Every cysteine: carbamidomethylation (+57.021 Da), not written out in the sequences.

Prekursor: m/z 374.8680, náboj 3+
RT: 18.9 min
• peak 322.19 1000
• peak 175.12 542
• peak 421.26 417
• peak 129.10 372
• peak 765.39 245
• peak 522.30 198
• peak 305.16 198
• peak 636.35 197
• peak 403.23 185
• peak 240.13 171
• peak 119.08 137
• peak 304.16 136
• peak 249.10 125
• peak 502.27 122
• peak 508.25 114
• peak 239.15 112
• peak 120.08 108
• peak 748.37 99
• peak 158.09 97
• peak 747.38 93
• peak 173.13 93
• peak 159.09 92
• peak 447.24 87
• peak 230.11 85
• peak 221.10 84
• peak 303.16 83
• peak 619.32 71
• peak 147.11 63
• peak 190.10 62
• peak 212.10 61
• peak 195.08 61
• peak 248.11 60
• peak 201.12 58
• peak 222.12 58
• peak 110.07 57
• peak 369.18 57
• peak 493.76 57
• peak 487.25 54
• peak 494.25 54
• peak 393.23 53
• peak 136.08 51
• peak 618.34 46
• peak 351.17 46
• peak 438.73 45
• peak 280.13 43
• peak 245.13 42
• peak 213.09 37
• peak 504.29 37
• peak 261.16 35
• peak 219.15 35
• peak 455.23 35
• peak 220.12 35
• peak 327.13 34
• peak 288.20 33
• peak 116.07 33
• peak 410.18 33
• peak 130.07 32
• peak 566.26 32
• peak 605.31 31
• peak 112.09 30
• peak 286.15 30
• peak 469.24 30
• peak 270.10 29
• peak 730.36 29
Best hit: TQKENTVFR (99%)
Modifications: none
Formula: C48H79N15O16
Precursor mass error: -0.7 ppm
Intensity explained: 57%
Measured neutral mass: 1121.582 Da
Order not fixed by the main ion series: T1-Q2
Assigned peaks:
  175.12 y1
  322.19 y2
  421.26 y3
  522.30 y4
  636.35 y5
  765.39 y6
  447.24 y7²⁺
  230.11 b2
  487.25 b4
  158.09 y1-NH3
  305.16 y2-NH3
  504.29 y4-H2O
  618.34 y5-H2O
  619.32 y5-NH3
  747.38 y6-H2O
  438.73 y7-NH3²⁺
  502.27 y8-H2O²⁺
  212.10 b2-H2O
  213.09 b2-NH3
  469.24 b4-H2O
  173.13 internal TV-CO
  201.12 internal TV
  112.09 imm R-NH3
  120.08 imm F

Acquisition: The sample: run type: standard. MS2 fragmentation method: HCD. No biological sample was used; the peptides were synthesised.